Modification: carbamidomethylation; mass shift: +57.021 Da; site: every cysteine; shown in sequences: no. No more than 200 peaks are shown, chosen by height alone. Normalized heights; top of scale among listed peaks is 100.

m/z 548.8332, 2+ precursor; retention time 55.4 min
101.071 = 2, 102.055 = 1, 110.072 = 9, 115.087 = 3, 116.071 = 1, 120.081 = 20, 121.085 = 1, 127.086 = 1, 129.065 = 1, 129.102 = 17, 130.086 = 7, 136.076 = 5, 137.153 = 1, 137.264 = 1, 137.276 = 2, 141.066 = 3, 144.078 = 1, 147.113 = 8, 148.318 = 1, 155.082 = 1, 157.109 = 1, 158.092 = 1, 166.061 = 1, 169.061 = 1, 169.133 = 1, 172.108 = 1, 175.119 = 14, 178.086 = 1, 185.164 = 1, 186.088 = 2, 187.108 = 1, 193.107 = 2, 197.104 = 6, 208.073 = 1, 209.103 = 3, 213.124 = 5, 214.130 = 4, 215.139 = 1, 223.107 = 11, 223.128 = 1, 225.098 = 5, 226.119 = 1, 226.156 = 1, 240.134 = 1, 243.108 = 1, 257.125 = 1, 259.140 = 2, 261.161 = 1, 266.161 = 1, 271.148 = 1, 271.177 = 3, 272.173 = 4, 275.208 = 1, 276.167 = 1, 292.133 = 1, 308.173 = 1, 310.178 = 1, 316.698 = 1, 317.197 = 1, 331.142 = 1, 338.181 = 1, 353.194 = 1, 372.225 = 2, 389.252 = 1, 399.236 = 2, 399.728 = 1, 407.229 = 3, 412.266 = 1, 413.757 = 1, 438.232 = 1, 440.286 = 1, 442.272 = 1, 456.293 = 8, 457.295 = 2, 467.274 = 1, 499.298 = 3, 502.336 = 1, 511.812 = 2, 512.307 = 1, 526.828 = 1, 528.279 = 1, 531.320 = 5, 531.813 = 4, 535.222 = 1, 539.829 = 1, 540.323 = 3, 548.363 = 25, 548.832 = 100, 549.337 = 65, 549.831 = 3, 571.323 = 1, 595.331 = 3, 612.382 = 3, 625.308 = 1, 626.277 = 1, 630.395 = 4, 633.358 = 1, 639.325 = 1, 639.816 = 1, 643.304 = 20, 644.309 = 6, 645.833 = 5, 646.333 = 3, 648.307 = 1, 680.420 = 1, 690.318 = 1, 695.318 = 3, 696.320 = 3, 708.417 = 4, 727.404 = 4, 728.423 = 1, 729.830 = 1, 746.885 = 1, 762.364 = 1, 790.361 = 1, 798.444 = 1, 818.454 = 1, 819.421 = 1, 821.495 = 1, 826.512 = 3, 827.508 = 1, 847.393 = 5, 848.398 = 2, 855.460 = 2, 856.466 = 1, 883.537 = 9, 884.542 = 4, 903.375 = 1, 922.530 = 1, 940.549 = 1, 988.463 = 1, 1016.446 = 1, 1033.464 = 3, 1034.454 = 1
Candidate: GRGPVQILTR (0.99)
Molecular formula: C47H85N17O13; Theoretical neutral mass: 1095.6513 Da; Precursor error: +0.5 ppm; Matched intensity: 46%
Marked peaks: 101.071 (Imm-Q) | 157.109 (y1-H2O) | 158.092 (y1-NH3) | 175.119 (y1) | 197.104 (b2-NH3) | 214.130 (b2) | 259.140 (y2-NH3) | 271.148 (b3) | 276.167 (y2) | 372.225 (y3-NH3) | 389.252 (y3) | 413.757 (y7^2+) | 442.272 (y8^2+) | 467.274 (b5) | 502.336 (y4) | 511.812 (y9-NH3^2+) | 539.829 (parent-H2O^2+) | 540.323 (parent-NH3^2+) | 548.832 (parent^2+) | 549.337 (parent^2+ 13C) | 595.331 (b6) | 612.382 (y5-H2O) | 630.395 (y5) | 680.420 (a7) | 708.417 (b7) | 821.495 (b8) | 826.512 (y7) | 883.537 (y8) | 884.542 (y8 13C)

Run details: The protease used was trypsin. MS/MS acquired on Q Exactive.